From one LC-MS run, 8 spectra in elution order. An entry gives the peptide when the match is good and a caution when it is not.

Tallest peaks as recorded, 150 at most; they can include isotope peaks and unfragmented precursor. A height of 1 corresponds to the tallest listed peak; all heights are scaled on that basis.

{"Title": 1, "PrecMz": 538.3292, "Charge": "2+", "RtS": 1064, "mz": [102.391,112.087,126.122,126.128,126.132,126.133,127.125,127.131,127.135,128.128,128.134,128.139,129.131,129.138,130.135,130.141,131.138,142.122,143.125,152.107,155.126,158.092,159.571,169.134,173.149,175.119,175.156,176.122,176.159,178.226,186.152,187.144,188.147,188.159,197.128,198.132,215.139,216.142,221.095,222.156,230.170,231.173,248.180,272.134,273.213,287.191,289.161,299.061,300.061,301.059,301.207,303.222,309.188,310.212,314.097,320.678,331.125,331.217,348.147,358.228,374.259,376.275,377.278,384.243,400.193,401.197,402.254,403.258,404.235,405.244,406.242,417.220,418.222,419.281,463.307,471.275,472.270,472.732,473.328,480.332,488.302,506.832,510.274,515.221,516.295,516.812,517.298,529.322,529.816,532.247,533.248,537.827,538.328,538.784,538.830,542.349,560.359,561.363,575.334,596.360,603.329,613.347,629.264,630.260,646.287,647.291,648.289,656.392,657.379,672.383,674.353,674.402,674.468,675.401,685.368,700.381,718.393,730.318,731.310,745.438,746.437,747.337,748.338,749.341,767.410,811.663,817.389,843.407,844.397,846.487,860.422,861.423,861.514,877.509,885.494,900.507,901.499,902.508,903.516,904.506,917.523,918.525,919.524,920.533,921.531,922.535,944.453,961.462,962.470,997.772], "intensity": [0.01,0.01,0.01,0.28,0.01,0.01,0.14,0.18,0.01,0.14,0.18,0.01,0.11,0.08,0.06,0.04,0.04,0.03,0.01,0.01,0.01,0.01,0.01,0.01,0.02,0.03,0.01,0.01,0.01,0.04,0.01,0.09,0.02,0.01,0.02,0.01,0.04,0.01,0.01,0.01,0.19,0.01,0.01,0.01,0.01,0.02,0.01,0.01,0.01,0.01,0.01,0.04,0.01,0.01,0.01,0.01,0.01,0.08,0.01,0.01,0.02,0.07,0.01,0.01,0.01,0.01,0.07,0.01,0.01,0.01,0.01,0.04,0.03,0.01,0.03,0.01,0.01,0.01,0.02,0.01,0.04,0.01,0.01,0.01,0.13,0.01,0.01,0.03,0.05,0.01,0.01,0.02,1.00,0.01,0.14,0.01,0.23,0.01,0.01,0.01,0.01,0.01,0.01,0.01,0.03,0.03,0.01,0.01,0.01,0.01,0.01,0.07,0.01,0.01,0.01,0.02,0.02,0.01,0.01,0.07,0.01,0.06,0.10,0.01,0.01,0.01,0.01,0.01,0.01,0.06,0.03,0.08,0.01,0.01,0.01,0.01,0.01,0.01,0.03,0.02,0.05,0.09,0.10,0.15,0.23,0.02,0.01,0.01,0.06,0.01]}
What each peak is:
y1 +K(+229.16): 376.275
y2 +S: 463.307
y3 +P: 560.359
b1 +(+229.16)-A: 301.207
b2 +G: 358.228
b4 +AS: 516.295
b5 +P: 613.347
b6 +S: 700.381
y3-H2O: 542.349
a1: 273.213
a4: 488.302
a6: 672.383
parent-H2O^2+: 529.322
parent-NH3^2+: 529.816
parent^2+: 538.328
whole tag: 230.170
reporter: 126.122
reporter: 126.128
reporter: 126.132
reporter: 126.133
reporter: 127.125
reporter: 127.131
reporter: 127.135
reporter: 128.128
reporter: 128.134
reporter: 128.139
reporter: 129.131
reporter: 129.138
reporter: 130.135
reporter: 130.141
reporter: 131.138
whole tag isotope: 231.173
y1 isotope: 377.278
b4 isotope: 517.298
parent^2+ isotope: 538.830
y3 isotope: 561.363
Sequence: (+229.16)-AGASPSK(+229.16)
Confidence: 0.25

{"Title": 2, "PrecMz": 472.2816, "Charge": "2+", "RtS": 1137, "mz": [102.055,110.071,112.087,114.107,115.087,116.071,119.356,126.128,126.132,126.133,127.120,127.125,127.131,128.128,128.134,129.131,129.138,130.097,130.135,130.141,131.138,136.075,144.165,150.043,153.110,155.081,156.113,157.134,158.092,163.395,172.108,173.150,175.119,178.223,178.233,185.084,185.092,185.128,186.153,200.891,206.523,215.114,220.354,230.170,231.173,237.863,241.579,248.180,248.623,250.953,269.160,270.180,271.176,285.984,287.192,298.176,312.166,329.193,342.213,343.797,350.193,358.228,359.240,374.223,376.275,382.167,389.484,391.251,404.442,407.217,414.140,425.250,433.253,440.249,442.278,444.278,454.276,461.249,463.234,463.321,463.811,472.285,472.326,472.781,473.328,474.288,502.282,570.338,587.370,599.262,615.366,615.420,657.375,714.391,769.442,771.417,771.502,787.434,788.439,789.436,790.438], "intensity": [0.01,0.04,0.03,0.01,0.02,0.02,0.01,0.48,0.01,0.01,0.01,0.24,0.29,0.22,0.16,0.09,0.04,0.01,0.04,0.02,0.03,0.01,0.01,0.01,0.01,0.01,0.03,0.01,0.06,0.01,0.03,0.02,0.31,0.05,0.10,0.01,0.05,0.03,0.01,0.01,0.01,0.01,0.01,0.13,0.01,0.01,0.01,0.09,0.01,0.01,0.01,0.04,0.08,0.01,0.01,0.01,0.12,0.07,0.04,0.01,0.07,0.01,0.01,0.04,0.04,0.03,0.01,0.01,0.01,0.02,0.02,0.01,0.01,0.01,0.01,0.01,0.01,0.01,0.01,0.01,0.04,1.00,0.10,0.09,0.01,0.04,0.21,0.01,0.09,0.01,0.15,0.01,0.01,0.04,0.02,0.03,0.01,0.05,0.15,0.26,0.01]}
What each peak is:
y1 +R: 175.119
y3 +PG: 329.193
y4 +L: 442.278
y5 +Q: 570.338
b1 +(+229.16)-G: 287.192
b2 +S: 374.223
b3 +Q: 502.282
b4 +L: 615.366
b6 +PG: 769.442
y1-NH3: 158.092
y2-NH3: 215.114
y3-NH3: 312.166
y4-NH3: 425.250
a3: 474.288
a4: 587.370
imm(R-NH3): 112.087
whole tag: 230.170
reporter: 126.128
reporter: 126.132
reporter: 126.133
reporter: 127.120
reporter: 127.125
reporter: 127.131
reporter: 128.128
reporter: 128.134
reporter: 129.131
reporter: 129.138
reporter: 130.135
reporter: 130.141
reporter: 131.138
whole tag isotope: 231.173
Sequence: (+229.16)-GSQLPGR
Confidence: 0.60

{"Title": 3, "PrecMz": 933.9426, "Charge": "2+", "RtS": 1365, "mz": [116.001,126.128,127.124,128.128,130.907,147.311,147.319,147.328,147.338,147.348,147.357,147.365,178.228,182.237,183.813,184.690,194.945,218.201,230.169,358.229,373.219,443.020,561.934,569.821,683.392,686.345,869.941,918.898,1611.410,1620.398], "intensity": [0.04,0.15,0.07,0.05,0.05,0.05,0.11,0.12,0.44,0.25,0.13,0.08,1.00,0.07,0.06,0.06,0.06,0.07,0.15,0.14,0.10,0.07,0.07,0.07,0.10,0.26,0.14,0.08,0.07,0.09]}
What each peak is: none
Sequence: unidentified

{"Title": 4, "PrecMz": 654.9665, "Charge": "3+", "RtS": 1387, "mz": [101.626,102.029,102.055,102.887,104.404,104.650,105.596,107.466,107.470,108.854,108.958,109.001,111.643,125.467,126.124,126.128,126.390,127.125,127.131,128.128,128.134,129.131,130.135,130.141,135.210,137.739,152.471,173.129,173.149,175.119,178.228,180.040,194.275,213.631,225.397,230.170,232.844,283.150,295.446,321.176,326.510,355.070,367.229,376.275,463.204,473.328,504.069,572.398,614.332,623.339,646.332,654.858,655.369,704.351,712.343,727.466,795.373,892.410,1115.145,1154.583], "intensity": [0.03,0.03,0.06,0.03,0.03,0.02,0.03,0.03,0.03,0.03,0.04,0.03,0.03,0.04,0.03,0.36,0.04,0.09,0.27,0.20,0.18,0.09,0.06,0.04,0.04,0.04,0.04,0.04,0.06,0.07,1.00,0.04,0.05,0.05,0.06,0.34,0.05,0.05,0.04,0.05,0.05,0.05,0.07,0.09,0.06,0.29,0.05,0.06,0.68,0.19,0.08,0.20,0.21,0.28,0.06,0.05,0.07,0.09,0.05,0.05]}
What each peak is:
y1 +R: 175.119
y3 +C(+57.02)Q: 463.204
y6 +GAL: 704.351
y8 +GM: 892.410
b1 +(+229.16)-H: 367.229
b4 +SEE: 712.343
b3-H2O^2+: 283.150
b5-H2O: 795.373
imm(E): 102.055
whole tag: 230.170
reporter: 126.124
reporter: 126.128
reporter: 127.125
reporter: 127.131
reporter: 128.128
reporter: 128.134
reporter: 129.131
reporter: 130.135
reporter: 130.141
Sequence: (+229.16)-HSEETEEGMGALC(+57.02)QR
Confidence: 0.85

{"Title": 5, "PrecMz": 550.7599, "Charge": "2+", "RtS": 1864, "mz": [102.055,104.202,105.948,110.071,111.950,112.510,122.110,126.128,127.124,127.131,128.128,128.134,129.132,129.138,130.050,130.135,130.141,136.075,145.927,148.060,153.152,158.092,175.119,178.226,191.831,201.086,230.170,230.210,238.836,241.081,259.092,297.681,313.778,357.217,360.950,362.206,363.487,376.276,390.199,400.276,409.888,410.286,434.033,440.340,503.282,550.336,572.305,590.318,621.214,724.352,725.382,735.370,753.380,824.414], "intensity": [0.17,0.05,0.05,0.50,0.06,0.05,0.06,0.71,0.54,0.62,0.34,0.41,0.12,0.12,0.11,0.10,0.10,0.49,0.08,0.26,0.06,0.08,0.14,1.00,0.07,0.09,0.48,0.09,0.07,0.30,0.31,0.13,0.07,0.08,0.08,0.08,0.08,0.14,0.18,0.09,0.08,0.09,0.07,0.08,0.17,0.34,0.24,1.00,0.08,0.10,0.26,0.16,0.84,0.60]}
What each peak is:
y1 +E: 148.060
b1 +(+229.16)-C(+57.02): 390.199
b2 +I: 503.282
b3 +S: 590.318
b4 +Y: 753.380
b5 +A: 824.414
y1-H2O: 130.050
y2-H2O: 259.092
b3-H2O: 572.305
b4-H2O: 735.370
a1: 362.206
a4: 725.382
int. AE: 201.086
imm(E): 102.055
imm(Y): 136.075
whole tag: 230.170
reporter: 126.128
reporter: 127.124
reporter: 127.131
reporter: 128.128
reporter: 128.134
reporter: 129.132
reporter: 129.138
reporter: 130.135
reporter: 130.141
Sequence: (+229.16)-C(+57.02)ISYAEE
Confidence: 0.85

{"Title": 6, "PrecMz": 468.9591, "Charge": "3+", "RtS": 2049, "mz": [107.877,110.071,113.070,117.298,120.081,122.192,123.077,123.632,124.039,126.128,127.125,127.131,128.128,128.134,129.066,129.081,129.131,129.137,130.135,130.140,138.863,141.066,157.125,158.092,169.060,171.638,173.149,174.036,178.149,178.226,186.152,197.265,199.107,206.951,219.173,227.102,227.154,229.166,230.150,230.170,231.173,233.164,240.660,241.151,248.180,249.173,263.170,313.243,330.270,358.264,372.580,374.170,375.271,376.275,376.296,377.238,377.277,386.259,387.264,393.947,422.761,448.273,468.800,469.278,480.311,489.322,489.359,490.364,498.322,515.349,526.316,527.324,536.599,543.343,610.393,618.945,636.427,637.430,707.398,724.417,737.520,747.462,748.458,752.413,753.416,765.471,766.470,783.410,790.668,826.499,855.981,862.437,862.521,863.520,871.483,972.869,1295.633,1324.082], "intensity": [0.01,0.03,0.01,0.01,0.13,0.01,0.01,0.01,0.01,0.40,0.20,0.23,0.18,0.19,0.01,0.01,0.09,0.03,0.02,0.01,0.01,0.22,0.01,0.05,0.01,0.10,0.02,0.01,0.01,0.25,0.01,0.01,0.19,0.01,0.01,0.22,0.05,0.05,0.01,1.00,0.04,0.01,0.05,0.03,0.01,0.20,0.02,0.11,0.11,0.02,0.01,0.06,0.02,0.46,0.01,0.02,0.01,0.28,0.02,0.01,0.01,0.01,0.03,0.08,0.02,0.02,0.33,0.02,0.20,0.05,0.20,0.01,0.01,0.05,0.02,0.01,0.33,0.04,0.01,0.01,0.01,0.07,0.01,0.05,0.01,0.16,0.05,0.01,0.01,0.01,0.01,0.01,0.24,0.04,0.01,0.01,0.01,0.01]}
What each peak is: none
Sequence: no peptide assigned

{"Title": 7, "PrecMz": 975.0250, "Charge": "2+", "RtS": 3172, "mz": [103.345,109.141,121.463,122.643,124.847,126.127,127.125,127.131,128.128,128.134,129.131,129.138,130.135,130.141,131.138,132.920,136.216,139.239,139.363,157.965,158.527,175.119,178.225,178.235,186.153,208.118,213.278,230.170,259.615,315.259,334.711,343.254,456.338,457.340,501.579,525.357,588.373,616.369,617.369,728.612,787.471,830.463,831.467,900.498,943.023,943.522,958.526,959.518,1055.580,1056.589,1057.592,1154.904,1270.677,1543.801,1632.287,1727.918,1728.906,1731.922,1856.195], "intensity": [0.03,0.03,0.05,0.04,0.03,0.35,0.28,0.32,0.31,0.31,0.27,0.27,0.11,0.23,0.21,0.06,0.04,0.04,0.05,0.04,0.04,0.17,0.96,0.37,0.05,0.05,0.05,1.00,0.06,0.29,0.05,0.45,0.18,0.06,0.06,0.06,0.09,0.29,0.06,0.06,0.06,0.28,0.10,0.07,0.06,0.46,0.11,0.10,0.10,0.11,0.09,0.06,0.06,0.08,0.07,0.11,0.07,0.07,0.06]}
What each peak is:
y1 +R: 175.119
b1 +(+229.16)-I: 343.254
b2 +L: 456.338
b3 +C(+57.02): 616.369
b5 +VD: 830.463
b6 +Q: 958.526
y9-CH4SO: 1055.580
a1: 315.259
a3: 588.373
parent-CH4SO^2+: 943.023
whole tag: 230.170
reporter: 126.127
reporter: 127.125
reporter: 127.131
reporter: 128.128
reporter: 128.134
reporter: 129.131
reporter: 129.138
reporter: 130.135
reporter: 130.141
reporter: 131.138
b2 isotope: 457.340
b3 isotope: 617.369
b5 isotope: 831.467
y9-CH4SO isotope: 1056.589
y9-CH4SO 2nd isotope: 1057.592
Sequence: (+229.16)-ILC(+57.02)VDQVEM(+15.99)QSLIR
Confidence: 0.80

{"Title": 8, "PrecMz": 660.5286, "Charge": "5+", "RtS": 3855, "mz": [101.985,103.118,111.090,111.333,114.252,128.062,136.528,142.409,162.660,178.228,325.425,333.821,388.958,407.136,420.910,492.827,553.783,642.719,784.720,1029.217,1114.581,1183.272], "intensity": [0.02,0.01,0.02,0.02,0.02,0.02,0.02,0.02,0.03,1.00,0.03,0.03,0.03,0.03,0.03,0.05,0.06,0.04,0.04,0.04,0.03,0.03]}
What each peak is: none
Sequence: none found

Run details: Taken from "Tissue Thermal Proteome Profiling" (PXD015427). The origin of the sample is Rattus norvegicus. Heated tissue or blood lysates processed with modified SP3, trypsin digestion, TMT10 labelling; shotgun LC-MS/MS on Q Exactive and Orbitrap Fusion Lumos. Cleavage enzyme: trypsin. The method of fragmentation was HCD.